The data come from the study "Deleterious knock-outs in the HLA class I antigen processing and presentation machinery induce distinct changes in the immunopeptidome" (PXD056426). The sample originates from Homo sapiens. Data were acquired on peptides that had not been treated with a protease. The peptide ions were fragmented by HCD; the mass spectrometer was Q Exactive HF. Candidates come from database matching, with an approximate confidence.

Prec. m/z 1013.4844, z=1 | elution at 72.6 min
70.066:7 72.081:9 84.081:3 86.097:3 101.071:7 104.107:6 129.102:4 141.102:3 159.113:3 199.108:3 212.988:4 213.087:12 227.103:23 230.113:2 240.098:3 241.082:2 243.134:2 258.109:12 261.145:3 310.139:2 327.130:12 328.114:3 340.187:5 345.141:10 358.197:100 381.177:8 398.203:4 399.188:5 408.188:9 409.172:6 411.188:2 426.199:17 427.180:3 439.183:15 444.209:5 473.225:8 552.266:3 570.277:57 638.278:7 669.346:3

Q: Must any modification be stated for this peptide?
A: No, nothing to report.

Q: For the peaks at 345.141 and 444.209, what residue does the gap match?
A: Here the gap is 99.068, a match for valine (V) with its residue mass of 99.068.

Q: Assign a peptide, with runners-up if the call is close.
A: QESVPDPEL
Certainty: 99%

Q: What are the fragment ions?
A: 70.07 (immonium P), 72.08 (immonium V), 86.10 (immonium L/I), 101.07 (a1), 199.11 (int PE-CO), 213.09 (int PD), 227.10 (int PE), 230.11 (a2), 243.13 (y2-H2O), 258.11 (b2), 261.15 (y2), 310.14 (int PDP), 340.19 (y3-H2O), 345.14 (b3), 358.20 (y3), 399.19 (int SVPD), 426.20 (b4-H2O), 427.18 (b4-NH3), 439.18 (int PDPE), 444.21 (b4), 473.23 (y4), 552.27 (y5-H2O), 570.28 (y5), 638.28 (b6-H2O), 669.35 (y6)

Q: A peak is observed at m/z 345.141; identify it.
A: m/z 345.141, ion b3, the first 3 residues (QES), charge 1+.

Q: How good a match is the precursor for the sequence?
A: The mass error is +5.7 ppm, as the calculated m/z is 1013.4786.

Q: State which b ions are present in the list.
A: b2, b3 and b4.